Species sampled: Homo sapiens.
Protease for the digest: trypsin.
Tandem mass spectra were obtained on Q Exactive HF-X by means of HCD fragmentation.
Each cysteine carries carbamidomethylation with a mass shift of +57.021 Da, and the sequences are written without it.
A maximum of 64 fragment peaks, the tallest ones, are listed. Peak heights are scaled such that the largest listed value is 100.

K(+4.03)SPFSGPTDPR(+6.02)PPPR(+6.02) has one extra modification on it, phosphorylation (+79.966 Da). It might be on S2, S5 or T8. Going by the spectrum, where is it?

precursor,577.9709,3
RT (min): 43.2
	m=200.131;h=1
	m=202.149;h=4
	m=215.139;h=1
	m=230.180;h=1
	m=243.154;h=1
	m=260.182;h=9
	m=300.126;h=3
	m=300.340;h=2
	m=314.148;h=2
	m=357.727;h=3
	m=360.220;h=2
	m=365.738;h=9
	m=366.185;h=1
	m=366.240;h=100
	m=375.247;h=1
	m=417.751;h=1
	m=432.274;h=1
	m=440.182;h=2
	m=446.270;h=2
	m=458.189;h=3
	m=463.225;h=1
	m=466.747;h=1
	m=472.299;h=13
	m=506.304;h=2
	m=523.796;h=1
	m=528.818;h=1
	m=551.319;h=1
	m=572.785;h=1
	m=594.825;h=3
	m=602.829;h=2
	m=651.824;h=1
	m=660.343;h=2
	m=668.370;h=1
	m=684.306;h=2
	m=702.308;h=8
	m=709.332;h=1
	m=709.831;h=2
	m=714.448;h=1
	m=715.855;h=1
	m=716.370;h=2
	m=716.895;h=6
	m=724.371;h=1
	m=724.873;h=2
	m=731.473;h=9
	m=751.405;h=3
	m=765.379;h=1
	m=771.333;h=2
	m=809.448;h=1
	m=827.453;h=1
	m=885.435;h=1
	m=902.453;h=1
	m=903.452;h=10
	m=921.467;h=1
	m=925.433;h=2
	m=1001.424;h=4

Checked against b2 at 300.126, y11^2+ at 594.825 and y13^2+ at 716.895: S2 fits, no fit for S5. The ion evidence from b2 at 300.126, y11^2+ at 594.825 and y13^2+ at 716.895 matches a modified S2 and not a modification on T8. The site turns out to be S2: K(+4.03)S(+79.97)PFSGPTDPR(+6.02)PPPR(+6.02).

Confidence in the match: 99%
Peak labels: 375.247 y3 | 472.299 y4 | 731.473 y6 | 366.240 y6^2+ | 551.319 y10^2+ | 594.825 y11^2+ | 668.370 y12^2+ | 716.895 y13^2+ | 300.126 b2 | 1001.424 b9 | 260.182 y2-H2O | 714.448 y6-NH3 | 357.727 y6-NH3^2+ | 751.405 y14-H3PO4^2+ | 202.149 b2-H3PO4 | 446.270 b4-H3PO4 | 903.452 b9-H3PO4